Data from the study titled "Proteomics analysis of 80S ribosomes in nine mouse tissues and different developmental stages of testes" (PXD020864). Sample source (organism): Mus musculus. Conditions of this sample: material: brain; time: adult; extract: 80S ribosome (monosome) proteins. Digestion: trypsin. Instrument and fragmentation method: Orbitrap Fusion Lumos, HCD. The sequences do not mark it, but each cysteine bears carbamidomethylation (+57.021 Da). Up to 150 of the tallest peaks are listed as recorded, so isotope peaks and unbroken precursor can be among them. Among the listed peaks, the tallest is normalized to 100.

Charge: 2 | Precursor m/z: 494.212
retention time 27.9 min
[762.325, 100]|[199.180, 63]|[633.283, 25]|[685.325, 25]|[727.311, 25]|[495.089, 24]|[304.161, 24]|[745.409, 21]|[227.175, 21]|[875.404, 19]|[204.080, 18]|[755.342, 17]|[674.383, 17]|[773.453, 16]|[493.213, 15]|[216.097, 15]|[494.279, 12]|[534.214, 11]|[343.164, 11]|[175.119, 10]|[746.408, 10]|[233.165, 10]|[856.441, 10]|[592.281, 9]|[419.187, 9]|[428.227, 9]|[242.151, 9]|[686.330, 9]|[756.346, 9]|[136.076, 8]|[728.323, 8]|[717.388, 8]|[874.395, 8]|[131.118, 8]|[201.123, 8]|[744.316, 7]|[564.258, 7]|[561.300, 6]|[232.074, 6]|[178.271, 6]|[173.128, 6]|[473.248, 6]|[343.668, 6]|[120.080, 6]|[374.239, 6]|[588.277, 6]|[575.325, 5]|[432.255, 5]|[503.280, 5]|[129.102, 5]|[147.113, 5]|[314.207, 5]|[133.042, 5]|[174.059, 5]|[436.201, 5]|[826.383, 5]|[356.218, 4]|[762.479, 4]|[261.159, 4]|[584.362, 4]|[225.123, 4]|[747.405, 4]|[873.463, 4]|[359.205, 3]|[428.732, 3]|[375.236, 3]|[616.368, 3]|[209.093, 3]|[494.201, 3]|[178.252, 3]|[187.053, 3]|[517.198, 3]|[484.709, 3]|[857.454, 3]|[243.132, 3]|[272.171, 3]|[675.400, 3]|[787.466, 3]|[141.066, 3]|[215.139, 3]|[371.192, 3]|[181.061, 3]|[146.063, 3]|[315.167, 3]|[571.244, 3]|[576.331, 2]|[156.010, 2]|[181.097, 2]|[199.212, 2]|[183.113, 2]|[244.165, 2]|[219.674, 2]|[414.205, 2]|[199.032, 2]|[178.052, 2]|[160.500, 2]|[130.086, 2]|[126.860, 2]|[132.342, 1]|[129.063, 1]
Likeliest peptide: (ac)-MEPDNSPR (probable, 90%)
Elemental formula: C39H62N12O16S
Backbone bonds with an ion: 7 of 7
Protein match: Protein phosphatase 1 regulatory subunit 1A (Ppp1r1a, Q9ERT9)
Residues: 1-8
Taxon: Mus musculus
Neutral mass: 986.409 Da
Assigned peaks:
175.119	y1
272.171	y2
359.205	y3
473.248	y4
588.277	y5
685.325	y6
343.164	y6++
174.059	b1
571.244	y5-NH3
146.063	a1
343.668	y6++ iso1
686.330	y6 iso1
Probably mixed in: LQELEGAVK (2+, m/z 493.78): y1 147.113, b2 242.151, b3 371.192, y4 374.239, y5 503.280, y6 616.368, y7 745.409, y8 873.463